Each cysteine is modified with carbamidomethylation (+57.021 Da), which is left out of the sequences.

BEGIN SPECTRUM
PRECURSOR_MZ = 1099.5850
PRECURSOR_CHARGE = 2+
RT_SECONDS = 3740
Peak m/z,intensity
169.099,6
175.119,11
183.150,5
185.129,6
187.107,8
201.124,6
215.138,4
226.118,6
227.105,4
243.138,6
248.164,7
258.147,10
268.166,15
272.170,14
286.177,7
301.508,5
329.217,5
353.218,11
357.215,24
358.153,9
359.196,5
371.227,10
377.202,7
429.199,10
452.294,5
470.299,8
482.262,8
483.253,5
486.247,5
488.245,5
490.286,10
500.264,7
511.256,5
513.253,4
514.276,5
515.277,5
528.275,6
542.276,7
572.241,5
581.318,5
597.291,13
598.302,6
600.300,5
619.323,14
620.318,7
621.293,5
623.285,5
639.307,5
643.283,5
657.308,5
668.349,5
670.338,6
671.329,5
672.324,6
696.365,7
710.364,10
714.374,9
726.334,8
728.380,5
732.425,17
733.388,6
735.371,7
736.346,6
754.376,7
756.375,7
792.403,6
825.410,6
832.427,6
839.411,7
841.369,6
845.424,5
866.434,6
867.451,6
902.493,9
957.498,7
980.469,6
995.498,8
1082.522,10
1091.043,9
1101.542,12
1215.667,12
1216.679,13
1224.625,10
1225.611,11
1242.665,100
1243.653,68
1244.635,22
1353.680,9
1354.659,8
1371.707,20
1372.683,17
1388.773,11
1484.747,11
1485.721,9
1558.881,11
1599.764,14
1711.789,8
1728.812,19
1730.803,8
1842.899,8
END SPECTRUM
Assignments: {"b2-H2O+": 169.099, "b2+": 187.107, "y2+": 248.164, "int. SVA": 258.147, "b3-H2O+": 268.166, "b3+": 286.177, "a4+": 329.217, "b4+": 357.215, "y3-H2O+": 359.196, "y3+": 377.202, "int. AIED": 429.199, "b5-H2O+": 452.294, "b5+": 470.299, "y4+": 490.286, "int. PENGI": 511.256, "b6-H2O+": 581.318, "y5+": 619.323, "b7-H2O+": 696.365, "b7+": 714.374, "y6+": 732.425, "p-NH3++": 1091.043, "y11-H2O+": 1224.625, "y11-NH3+": 1225.611, "y11+": 1242.665, "b13+": 1353.680, "y12-NH3+": 1354.659, "y12+": 1371.707}
Plausible peptides:
- VSVAIEDLEPENGILELETK - 99%
Chemical formula: C96H160N22O36; Calculated monoisotopic mass: 2197.1366 Da; Precursor error: +8.6 ppm; Explained intensity: 36%; Cleavages seen: 13 of 19; From protein: A-kinase anchor protein 12 (AKAP12, Q02952); Location: 1526-1545; Organism: Homo sapiens; Measured neutral mass: 2197.155 Da; Order not fixed by the main ion series: V1-S2, E6-D7, P10-G13, T19-K20

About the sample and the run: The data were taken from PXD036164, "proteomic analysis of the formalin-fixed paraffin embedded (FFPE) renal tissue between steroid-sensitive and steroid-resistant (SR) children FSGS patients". The specimen is from Homo sapiens. The sample: material: kidney biopsy, formalin-fixed paraffin-embedded; clinical group: focal segmental glomerulosclerosis (children). Protease: trypsin. Which instrument and fragmentation? Q Exactive HF and HCD.